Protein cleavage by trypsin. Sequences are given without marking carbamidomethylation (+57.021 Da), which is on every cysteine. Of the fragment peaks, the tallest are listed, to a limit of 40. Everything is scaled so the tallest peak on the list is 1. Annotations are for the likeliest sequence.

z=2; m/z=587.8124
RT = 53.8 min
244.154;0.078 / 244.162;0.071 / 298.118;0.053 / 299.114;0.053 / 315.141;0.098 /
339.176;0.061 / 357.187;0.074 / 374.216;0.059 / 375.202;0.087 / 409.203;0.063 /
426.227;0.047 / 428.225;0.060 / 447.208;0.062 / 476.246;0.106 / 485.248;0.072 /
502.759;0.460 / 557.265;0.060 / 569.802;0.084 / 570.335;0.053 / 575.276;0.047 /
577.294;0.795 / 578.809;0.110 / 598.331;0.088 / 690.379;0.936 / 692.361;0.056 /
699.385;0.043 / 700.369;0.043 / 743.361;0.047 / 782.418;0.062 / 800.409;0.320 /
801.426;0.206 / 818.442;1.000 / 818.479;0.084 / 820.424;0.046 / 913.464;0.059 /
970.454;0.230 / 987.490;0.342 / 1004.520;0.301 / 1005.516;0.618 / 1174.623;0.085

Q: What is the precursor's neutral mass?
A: The calculation (m/z − 1.00728) × 2 returns 1173.610 Da.

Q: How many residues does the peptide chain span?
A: Number of residues: 10.

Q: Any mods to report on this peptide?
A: No modification to report.

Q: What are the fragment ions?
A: 244.162 = y2 +PK, 375.202 = y3 +M, 476.246 = y4 +T, 577.294 = y5 +T, 690.379 = y6 +I, 818.442 = y7 +Q, 1004.520 = y8 +W, 502.759 = y8^2+, 357.187 = b3 +GLW, 485.248 = b4 +Q, 598.331 = b5 +I, 699.385 = b6 +T, 800.409 = b7 +T, 801.426 = y7-17, 987.490 = y8-17, 339.176 = b3-18, 782.418 = b7-18, 913.464 = b8-18, 570.335 = a5, 578.809 = p-18^2+, 1174.623 = p, 315.141 = int. WQ, 428.225 = int. LWQ

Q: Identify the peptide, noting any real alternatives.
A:
* GLWQITTMPK 0.99

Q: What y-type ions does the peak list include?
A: y2, y3, y4, y5, y6, y7 and y8.

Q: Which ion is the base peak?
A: The peak at m/z 818.442 is the ion y7, which here means the last 7 residues (QITTMPK), charge 1+.

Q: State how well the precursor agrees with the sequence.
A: The expected m/z is 587.8181, making the error -9.7 ppm.